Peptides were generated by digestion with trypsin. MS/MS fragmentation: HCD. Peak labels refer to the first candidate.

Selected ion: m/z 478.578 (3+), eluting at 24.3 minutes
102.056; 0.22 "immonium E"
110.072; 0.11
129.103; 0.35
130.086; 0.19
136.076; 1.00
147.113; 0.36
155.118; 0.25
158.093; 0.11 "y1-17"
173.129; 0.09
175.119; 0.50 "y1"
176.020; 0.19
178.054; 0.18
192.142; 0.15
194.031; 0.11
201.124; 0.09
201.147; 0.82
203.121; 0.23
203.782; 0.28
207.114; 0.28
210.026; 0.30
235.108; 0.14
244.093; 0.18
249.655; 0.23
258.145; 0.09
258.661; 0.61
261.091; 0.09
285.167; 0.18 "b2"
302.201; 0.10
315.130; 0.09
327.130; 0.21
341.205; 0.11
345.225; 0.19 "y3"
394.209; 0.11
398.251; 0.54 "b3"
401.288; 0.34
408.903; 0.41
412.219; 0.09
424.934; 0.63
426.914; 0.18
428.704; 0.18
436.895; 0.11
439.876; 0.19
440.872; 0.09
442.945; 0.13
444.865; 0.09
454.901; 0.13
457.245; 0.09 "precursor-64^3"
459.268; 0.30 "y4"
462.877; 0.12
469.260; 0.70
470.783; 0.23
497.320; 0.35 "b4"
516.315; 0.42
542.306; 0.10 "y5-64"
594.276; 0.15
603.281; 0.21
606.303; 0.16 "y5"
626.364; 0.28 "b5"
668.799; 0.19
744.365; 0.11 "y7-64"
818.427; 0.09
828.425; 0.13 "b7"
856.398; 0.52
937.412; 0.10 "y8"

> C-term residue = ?
R, that is, arginine.

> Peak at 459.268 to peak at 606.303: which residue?
That is a gap of 147.035, so it matches methionine (M) with oxidation (residue mass 147.035).

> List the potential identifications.
RQLVESDM(ox)NGLR (secure)

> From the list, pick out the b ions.
b2, b3, b4, b5 and b7.

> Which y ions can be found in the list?
y1, y3, y4, y5 and y8.